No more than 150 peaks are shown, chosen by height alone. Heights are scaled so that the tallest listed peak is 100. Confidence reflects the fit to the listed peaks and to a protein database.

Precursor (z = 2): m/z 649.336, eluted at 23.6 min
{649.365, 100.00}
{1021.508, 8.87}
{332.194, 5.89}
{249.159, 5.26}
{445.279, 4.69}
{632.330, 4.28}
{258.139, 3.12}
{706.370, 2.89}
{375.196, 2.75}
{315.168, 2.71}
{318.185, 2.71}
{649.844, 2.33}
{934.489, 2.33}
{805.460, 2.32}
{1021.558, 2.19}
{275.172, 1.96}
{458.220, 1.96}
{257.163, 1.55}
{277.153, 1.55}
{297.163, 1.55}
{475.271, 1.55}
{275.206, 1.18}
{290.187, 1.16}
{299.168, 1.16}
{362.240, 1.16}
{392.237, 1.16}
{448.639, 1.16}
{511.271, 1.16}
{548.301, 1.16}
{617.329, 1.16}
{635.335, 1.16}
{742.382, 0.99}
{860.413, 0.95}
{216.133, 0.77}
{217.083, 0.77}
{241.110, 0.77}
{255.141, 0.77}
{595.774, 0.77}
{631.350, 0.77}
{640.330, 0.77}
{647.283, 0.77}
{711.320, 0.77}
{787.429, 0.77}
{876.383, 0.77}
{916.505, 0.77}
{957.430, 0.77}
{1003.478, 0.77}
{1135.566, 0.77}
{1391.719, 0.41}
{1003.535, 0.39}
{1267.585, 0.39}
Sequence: YLSEVASGESKK, 99%
PTMs: none; Chemical formula: C56H92N14O21; Intensity explained: 15%; Bonds covered: 7 of 11; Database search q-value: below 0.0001; Neutral mass: 1296.657 Da
Ions assigned: 249.159 a2 | 275.206 y2 | 277.153 b2 | 362.240 y3 | 548.301 y5 | 617.329 y6-H2O | 635.335 y6 | 640.330 p-H2O++ | 706.370 y7 | 787.429 y8-H2O | 934.489 y9 | 1021.508 y10

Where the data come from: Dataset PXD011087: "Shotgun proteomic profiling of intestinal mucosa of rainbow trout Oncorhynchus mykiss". The sample under study is from Oncorhynchus mykiss. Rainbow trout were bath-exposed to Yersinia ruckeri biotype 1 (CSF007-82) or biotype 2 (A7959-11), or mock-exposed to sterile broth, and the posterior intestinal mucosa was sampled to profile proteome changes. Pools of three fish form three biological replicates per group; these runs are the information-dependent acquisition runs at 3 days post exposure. The enzyme used for digestion was trypsin. Acquisition was done on TripleTOF 5600.